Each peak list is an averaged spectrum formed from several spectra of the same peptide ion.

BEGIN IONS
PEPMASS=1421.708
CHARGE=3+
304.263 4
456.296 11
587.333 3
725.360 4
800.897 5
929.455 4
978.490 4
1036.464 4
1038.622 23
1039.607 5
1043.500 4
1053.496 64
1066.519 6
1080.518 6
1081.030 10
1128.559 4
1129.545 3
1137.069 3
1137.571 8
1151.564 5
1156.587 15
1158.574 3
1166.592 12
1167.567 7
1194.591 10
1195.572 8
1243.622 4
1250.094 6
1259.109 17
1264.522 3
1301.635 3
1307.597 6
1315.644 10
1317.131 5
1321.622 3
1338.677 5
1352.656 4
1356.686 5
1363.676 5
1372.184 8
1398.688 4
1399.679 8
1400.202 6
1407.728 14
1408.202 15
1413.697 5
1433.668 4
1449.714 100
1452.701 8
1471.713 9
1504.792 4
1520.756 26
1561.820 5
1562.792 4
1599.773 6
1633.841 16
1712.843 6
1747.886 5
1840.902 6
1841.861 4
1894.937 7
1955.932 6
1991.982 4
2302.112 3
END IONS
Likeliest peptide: LGNHLHEQNISLDQLQDGFLDEILAPWLPTTSTNNYR
Reliability: confident, 99%
Other contenders: none in contention
Modified residues: none
Elemental formula: C189H288N52O61
Matched intensity: 69%
Bonds covered: 20 of 36
Source protein: Regulator of sigma S factor FliZ (fliZ, P52627)
Organism: Escherichia coli
Labelled peaks: 1449.71 is y12, 1053.50 is y9, 1520.76 is y13, 1259.11 is b22^2, 1633.84 is y14, 1156.59 is b10, 1407.73 is b25^2, 1166.59 is y10, 1315.64 is b23^2, 1194.59 is b21^2, 1081.03 is b19^2 13C, 1471.71 is b13, 1372.18 is b24^2, 1137.57 is b20^2 13C, 1080.52 is b19^2, 1712.84 is b15, 1955.93 is b17, 1840.90 is b16, 1250.09 is b22-18^2, 1599.77 is b14, 1338.68 is b12-18, 1363.68 is b24-17^2, 1356.69 is b12, 978.49 is b17^2, 1036.46 is y9-17, 1128.56 is b20-17^2, 725.36 is y12^2, 1398.69 is b25-18^2, 1352.66 is y11, 1243.62 is b11, 1043.50 is b9, 929.46 is b8, 1137.07 is b20^2

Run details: The sample is from Escherichia coli. Fragmentation was carried out by HCD.